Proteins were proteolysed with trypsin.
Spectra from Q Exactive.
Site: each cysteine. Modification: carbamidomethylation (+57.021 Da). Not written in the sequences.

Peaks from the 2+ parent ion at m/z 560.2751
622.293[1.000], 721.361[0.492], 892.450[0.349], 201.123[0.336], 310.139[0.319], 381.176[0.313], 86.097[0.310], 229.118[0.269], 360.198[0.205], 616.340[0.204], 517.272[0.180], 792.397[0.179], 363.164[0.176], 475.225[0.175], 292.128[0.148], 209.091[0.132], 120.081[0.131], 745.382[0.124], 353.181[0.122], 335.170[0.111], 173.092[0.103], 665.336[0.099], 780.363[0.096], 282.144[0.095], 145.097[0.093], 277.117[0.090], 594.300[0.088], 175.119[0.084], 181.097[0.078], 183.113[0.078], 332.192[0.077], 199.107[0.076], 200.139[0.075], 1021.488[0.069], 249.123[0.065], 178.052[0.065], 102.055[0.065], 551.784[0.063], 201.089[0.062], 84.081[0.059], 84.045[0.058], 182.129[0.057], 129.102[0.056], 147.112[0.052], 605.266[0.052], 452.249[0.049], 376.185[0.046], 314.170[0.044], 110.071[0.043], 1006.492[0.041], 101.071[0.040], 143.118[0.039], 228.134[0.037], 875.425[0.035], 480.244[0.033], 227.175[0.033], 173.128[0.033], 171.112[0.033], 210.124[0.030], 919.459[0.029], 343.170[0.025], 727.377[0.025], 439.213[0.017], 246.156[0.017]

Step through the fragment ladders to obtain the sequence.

With m/z 560.2751 and charge 2+, the precursor has a neutral mass of 1118.536 Da.

y-ion series, C-terminus onward, starting at 19.018 (water plus a proton):
y1 175.119: +156.101 = R
y2 246.156: +71.037 = A
y3 360.198: +114.042 = N
y4 475.225: +115.027 = D
y5 622.293: +147.068 = F
y6 721.361: +99.068 = V
y7 792.397: +71.036 = A
MH+ - last y ion: 327.15 = unidentified residues

Result: [gap 327.15]AVFDNAR, incomplete where a mass is shown.

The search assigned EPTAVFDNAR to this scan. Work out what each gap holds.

EPT weighs 327.143, for the gap of 327.15.
Whole peptide: calculated 1118.536 Da, measured 1118.536.

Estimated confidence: 99%
Labelled peaks:
- y1, 175.119
- y2, 246.156
- y3, 360.198
- y4, 475.225
- y5, 622.293
- y6, 721.361
- y7, 792.397
- y3-NH3, 343.170
- y5-NH3, 605.266
- b2-H2O, 209.091
- b3-H2O, 310.139
- b4-H2O, 381.176
- b5-H2O, 480.244
- a1, 102.055
- a2, 199.107
- internal AV-CO, 143.118
- internal TA-CO, 145.097
- internal AV, 171.112
- internal TA, 173.092
- imm E-H2O, 84.045
- imm F, 120.081